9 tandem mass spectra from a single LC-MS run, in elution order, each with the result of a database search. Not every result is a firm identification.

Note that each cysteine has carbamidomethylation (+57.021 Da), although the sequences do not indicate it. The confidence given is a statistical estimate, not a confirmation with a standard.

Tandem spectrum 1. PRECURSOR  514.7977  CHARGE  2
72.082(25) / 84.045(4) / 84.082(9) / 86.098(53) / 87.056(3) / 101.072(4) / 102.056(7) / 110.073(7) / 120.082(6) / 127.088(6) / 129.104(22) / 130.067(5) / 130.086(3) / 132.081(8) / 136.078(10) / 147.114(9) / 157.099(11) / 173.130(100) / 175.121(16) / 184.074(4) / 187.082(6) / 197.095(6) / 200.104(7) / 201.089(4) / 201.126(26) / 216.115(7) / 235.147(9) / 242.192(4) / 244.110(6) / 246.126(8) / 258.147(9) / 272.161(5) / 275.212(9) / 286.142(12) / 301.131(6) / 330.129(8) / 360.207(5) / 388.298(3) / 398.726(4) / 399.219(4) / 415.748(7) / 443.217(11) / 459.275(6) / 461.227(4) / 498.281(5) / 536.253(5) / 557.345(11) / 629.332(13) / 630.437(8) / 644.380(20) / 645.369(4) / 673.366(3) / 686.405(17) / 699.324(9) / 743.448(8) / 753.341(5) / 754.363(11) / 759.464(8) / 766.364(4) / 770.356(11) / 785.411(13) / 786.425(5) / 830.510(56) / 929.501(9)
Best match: VGEVSPTALR
How sure: 90%
Modified residues: none; Intensity explained: 28%; Bond coverage: 5 of 9; Stretches of unproven order: V1-G2, P6-L9
Peak labels: {"72.082": "Imm-V", "84.045": "Imm-E-H2O", "86.098": "Imm-L/I", "102.056": "Imm-E", "129.104": "a2", "157.099": "b2", "175.121": "y1", "258.147": "a3", "286.142": "b3", "557.345": "y5", "644.380": "y6", "743.448": "y7"}

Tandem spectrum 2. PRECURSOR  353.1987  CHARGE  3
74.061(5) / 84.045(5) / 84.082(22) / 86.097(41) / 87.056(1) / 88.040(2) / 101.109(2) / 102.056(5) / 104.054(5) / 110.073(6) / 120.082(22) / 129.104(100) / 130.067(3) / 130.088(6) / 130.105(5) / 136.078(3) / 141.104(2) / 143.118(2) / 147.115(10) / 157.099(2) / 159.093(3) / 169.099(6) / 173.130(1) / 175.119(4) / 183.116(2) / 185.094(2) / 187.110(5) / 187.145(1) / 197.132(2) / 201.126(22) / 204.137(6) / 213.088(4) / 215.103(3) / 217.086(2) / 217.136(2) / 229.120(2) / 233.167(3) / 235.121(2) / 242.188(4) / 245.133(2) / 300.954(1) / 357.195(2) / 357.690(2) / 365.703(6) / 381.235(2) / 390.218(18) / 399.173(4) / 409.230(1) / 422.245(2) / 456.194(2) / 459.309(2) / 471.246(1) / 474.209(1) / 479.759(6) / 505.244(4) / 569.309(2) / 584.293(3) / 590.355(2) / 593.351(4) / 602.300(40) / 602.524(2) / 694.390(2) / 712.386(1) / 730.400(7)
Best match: VDLKPDWGK
How sure: 99%
Modified residues: none; Intensity explained: 68%; Bond coverage: 8 of 8; Stretches of unproven order: none
Peak labels: {"74.061": "y1++", "84.082": "Imm-K-NH3", "86.097": "Imm-L/I", "88.040": "Imm-D", "101.109": "Imm-K", "129.104": "y1-H2O", "130.088": "y1-NH3", "147.115": "y1", "159.093": "Imm-W", "187.110": "a2", "204.137": "y2", "215.103": "b2", "365.703": "y6++", "390.218": "y3", "399.173": "internal PDW", "422.245": "y7++", "456.194": "internal PDWG", "471.246": "y8-NH3++", "479.759": "y8++", "505.244": "y4", "584.293": "y5-H2O", "602.300": "y5", "712.386": "y6-H2O", "730.400": "y6"}

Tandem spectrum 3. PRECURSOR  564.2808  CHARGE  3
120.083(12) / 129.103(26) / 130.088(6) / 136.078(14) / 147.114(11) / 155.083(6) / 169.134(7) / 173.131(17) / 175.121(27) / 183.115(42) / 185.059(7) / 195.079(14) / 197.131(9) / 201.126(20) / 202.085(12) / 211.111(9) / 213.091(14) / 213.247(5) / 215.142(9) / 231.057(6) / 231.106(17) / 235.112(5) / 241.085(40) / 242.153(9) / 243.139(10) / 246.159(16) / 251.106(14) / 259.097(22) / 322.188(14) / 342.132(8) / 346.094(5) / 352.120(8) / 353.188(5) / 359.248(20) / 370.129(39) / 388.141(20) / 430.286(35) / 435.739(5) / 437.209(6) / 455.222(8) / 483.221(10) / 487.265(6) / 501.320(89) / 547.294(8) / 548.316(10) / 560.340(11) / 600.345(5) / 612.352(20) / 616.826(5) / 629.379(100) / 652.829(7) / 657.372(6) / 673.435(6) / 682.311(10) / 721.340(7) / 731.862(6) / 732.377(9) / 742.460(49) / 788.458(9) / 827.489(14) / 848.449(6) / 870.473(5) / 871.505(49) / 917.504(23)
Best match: EVDDDSIEDLGEVKK
How sure: 90%
Modified residues: none; Intensity explained: 12%; Bond coverage: 7 of 14; Stretches of unproven order: E1-V2, D5-I7, G11-K14
Peak labels: {"129.103": "y1-H2O", "130.088": "y1-NH3", "147.114": "y1", "201.126": "a2", "211.111": "b2-H2O", "560.340": "y5", "616.826": "y11++", "673.435": "y6", "731.862": "y13++", "788.458": "y7", "917.504": "y8"}

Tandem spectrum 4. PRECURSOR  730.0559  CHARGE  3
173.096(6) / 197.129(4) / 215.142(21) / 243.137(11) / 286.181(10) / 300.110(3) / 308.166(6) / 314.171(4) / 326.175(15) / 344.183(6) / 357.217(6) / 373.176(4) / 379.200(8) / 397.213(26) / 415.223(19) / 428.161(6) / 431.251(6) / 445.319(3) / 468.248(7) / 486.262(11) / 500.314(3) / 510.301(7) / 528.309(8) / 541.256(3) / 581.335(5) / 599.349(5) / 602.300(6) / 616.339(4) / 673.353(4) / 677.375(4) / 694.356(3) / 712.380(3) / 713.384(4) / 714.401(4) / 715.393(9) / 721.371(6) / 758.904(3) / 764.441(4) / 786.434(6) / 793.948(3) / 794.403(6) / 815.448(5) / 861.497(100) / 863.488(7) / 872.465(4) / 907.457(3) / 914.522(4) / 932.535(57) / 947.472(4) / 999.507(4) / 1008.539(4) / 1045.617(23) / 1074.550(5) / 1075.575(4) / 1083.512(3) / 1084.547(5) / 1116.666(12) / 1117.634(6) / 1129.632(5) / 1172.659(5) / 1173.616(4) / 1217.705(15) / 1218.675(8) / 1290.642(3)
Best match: EGMQLISEKPETEAVVKEK[+43.0058]
How sure: 35%
Peak labels: {"428.161": "b4-H2O", "528.309": "y4-H2O", "715.393": "y12++", "758.904": "y13++", "815.448": "y14++", "1075.575": "y9"}

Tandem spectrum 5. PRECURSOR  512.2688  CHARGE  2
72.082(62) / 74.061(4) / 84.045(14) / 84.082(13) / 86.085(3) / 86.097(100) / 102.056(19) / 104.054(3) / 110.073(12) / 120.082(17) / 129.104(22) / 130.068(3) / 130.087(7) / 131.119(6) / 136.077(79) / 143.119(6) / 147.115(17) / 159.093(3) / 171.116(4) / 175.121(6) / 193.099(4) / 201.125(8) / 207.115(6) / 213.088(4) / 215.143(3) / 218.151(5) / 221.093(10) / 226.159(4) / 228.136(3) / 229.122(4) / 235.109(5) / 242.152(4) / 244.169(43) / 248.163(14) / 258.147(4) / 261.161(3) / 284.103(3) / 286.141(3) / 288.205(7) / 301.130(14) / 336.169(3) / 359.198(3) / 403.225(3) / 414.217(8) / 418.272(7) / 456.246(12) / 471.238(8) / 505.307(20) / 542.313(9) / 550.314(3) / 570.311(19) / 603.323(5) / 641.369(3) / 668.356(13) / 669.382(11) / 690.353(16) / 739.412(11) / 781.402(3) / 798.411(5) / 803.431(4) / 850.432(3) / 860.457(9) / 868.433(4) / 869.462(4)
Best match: YGISFPDPK
How sure: 99%
Modified residues: none; Intensity explained: 55%; Bond coverage: 8 of 8; Stretches of unproven order: none
Peak labels: {"84.082": "Imm-K-NH3", "86.097": "Imm-L/I", "120.082": "Imm-F", "129.104": "y1-H2O", "130.087": "y1-NH3", "136.077": "Imm-Y", "143.119": "internal GI-CO", "147.115": "y1", "171.116": "internal GI", "193.099": "a2", "201.125": "internal IS", "207.115": "internal SF-CO", "213.088": "internal PD", "221.093": "b2", "226.159": "y2-H2O", "235.109": "internal SF", "244.169": "y2", "258.147": "internal GIS", "359.198": "y3", "456.246": "y4", "603.323": "y5", "690.353": "y6", "803.431": "y7", "860.457": "y8"}

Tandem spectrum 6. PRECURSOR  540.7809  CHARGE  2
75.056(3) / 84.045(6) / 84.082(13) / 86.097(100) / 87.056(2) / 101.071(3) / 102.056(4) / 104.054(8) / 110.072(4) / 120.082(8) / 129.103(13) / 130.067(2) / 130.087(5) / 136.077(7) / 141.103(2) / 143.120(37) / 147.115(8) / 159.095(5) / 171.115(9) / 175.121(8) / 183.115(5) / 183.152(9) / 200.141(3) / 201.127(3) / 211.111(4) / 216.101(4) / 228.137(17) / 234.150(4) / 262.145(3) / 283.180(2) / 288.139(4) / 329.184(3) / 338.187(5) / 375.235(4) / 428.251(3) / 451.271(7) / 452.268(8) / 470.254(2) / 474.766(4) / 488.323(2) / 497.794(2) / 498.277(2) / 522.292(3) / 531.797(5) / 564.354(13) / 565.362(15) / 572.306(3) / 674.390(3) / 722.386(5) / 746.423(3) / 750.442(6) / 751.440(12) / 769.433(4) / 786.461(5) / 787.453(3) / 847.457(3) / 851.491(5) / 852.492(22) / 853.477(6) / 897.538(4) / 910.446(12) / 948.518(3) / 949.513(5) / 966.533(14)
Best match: GIGMAEFLDK
How sure: 65%
Peak labels: {"84.045": "Imm-E-H2O", "84.082": "Imm-K-NH3", "86.097": "Imm-L/I", "102.056": "Imm-E", "104.054": "Imm-M", "120.082": "Imm-F", "129.103": "y1-H2O", "130.087": "y1-NH3", "143.120": "a2", "147.115": "y1", "171.115": "b2", "200.141": "a3", "228.137": "b3", "262.145": "y2", "522.292": "y4", "722.386": "y6", "910.446": "y8"}

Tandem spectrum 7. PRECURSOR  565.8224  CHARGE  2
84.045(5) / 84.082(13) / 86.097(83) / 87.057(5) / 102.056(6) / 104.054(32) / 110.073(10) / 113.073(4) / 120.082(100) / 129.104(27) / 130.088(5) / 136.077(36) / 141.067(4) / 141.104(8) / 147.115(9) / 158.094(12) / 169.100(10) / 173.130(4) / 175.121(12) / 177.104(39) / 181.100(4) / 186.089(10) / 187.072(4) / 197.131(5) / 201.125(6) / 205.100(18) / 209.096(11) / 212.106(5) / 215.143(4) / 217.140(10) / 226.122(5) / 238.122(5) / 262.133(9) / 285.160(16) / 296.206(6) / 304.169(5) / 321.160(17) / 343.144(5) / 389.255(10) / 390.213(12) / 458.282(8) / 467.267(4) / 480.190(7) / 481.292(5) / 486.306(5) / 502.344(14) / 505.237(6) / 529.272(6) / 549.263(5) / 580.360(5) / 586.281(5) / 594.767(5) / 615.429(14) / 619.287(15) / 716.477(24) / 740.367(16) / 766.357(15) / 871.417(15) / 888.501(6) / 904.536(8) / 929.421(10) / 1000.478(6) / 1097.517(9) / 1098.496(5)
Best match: EPGMTLLTIR
How sure: 99%
Modified residues: none; Intensity explained: 28%; Bond coverage: 6 of 9; Stretches of unproven order: E1-P2, G3-M4, T8-I9
Peak labels: {"84.045": "Imm-E-H2O", "86.097": "Imm-L/I", "102.056": "a1", "104.054": "Imm-M", "158.094": "y1-NH3", "175.121": "y1", "209.096": "b2-H2O", "389.255": "y3", "502.344": "y4", "615.429": "y5", "716.477": "y6", "904.536": "y8"}

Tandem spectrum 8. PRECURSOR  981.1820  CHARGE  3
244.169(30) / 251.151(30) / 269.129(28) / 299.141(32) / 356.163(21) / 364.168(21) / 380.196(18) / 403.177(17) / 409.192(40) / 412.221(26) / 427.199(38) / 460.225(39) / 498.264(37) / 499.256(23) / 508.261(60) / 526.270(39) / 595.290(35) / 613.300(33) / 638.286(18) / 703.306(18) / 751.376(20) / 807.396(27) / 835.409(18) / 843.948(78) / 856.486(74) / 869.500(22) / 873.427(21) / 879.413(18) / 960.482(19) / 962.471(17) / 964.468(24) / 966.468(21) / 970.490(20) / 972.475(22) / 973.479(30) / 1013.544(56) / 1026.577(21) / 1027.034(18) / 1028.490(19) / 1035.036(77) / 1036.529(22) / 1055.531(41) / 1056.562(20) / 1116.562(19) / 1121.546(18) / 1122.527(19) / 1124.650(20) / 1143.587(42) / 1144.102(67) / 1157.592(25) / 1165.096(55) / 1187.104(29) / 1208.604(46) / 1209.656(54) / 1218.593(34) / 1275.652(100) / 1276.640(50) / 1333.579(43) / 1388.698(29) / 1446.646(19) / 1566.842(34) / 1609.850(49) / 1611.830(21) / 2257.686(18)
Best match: GGPGSAVSPYPTFNPSSDVAALHK[+43.0058]AIMVK
How sure: 35%
Peak labels: {"269.129": "b4", "356.163": "b5", "412.221": "internal PGSAV", "427.199": "b6", "499.256": "internal PGSAVS", "508.261": "b7-H2O", "526.270": "b7", "595.290": "b8-H2O", "613.300": "b8", "869.500": "y7", "873.427": "b10", "1035.036": "y19++", "1116.562": "y20++", "1124.650": "y10", "1165.096": "y21++", "1208.604": "y22++", "1218.593": "b13", "1609.850": "y15"}

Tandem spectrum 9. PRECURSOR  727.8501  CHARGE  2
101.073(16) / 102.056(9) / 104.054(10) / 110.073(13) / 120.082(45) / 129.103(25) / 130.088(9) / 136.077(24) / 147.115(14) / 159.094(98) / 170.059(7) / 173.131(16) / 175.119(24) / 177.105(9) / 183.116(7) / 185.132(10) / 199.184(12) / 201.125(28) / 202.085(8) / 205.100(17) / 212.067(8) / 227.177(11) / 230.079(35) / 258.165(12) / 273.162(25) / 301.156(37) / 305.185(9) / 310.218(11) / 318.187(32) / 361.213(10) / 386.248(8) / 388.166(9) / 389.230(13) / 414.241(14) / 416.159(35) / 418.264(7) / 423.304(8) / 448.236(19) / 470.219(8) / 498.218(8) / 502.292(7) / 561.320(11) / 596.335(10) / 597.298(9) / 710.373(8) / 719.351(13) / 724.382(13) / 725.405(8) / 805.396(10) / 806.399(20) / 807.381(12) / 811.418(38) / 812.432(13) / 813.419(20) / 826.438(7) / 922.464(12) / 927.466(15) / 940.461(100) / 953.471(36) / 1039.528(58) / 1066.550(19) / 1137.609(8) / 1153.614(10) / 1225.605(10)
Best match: DNWVESYLSWR
How sure: 99%
Modified residues: none; Intensity explained: 47%; Bond coverage: 8 of 10; Stretches of unproven order: D1-N2, S9-W10
Peak labels: {"102.056": "Imm-E", "136.077": "Imm-Y", "159.094": "Imm-W", "173.131": "internal LS-CO", "175.119": "y1", "201.125": "internal LS", "202.085": "a2", "212.067": "b2-H2O", "230.079": "b2", "388.166": "a3", "416.159": "b3", "448.236": "y3", "561.320": "y4", "724.382": "y5", "811.418": "y6", "922.464": "y7-H2O", "940.461": "y7", "1039.528": "y8", "1225.605": "y9"}

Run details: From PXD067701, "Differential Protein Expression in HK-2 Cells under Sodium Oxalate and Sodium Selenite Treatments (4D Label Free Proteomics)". The sample was obtained from Homo sapiens. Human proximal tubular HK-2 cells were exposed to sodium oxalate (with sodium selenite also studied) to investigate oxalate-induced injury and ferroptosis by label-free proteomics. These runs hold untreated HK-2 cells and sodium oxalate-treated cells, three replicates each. The sample: strain: HK-2; material: cells. Enzyme used for proteolysis: trypsin. Precursors were fragmented using HCD; instrument: Q Exactive.